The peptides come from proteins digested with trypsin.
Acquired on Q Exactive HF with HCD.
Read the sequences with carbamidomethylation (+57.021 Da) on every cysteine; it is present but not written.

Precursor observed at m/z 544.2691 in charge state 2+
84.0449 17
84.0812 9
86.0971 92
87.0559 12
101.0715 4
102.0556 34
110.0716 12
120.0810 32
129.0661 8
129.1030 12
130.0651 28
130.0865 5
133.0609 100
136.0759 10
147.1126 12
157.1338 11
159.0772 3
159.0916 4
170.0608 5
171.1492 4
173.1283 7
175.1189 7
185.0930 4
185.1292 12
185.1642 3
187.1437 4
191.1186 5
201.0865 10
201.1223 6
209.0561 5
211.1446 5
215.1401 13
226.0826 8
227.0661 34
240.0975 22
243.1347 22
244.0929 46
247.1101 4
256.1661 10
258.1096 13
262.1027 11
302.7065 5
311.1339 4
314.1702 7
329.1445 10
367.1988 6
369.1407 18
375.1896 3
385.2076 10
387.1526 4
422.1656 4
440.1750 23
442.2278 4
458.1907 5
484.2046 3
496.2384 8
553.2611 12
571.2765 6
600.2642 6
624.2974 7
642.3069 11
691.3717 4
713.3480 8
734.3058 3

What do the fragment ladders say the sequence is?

The precursor's neutral mass is 1086.524 Da, given m/z 544.2691 and charge 2+.

y series from the C-terminal end, starting value H2O + H+ (19.018):
y1 133.0609: +114.0431 = N
y2 262.1027: +129.0418 = E
y3 375.1896: +113.0869 = L/I
Spacing between the final y ion and MH+: 712.34 = a stretch that the mass alone does not identify

Reading from the N-terminal end, the b series starts at a proton (1.007):
b2 258.1096: +257.1023 = maybe A + W, or C(+57.02) + P, or E + Q; order not shown
b3 387.1526: +129.0430 = E
b4 458.1907: +71.0381 = A
b5 571.2765: +113.0858 = L/I
b6 642.3069: +71.0304 = A
b7 713.3480: +71.0411 = A
Delta (MH+ - H2O - last b): 356.17 = a stretch that the mass alone does not identify

Sequence with mass gaps: <gap 257.1023>EALAALEN. Each L may be isoleucine.

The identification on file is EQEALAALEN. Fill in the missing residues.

257.1023: EQ, 257.101 by calculation
Calculated mass 1086.519 Da; observed 1086.524 Da.

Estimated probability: 99%
Fragment assignments:
133.06 y1 +N
262.10 y2 +E
375.19 y3 +L
258.11 b2 +EQ
387.15 b3 +E
458.19 b4 +A
571.28 b5 +L
642.31 b6 +A
713.35 b7 +A
244.09 y2-18
240.10 b2-18
369.14 b3-18
440.18 b4-18
553.26 b5-18
624.30 b6-18
102.06 a1
157.13 internal AL-28
185.13 internal AL
201.09 internal EA
215.14 internal LE-28
243.13 internal LE
256.17 internal ALA
311.13 internal QEA-18
314.17 internal EAL
329.14 internal QEA
385.21 internal EALA
84.04 Imm-E-18
86.10 Imm-L/I
87.06 Imm-N
101.07 Imm-Q